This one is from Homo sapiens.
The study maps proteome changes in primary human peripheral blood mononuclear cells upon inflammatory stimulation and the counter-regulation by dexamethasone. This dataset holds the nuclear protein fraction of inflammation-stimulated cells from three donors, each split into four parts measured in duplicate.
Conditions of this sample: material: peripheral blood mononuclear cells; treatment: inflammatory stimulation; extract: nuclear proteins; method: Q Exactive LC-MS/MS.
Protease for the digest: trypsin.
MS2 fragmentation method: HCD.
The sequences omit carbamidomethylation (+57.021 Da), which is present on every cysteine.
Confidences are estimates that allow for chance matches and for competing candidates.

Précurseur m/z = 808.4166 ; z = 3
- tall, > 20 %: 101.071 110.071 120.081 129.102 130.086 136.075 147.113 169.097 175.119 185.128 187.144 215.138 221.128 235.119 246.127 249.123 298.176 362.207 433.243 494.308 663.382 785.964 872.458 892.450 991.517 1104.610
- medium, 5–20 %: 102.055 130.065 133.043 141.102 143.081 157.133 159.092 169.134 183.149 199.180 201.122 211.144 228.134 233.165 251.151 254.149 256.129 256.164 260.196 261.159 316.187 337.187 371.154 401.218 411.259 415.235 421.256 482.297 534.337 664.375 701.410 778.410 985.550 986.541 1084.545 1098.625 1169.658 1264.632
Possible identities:
* TFIAVPASN(+0.98)SGLCIVNDELFVR: 75%
* TFIAVPASNSGLCIVNDELFVR selected as M+1: 20%
Deamidation and a 13C precursor both add about 1 Da.
From protein: Nuclear RNA export factor 1 (NXF1, Q9UBU9)
Position in protein: 516-537
Species: Homo sapiens
Assigned peaks (first sequence):
120.081  imm(F)
175.119  y1
249.123  b2
221.128  a2
991.517  y8
892.450  y7
362.207  b3
433.243  b4
663.382  y5
1104.610  y9
534.337  y4
256.129  int(PAS)
1264.632  y10
133.043  imm(C(cam))
421.256  y3
415.235  b4-H2O
778.410  y6
102.055  imm(E)
371.154  int(PASN(+0.98))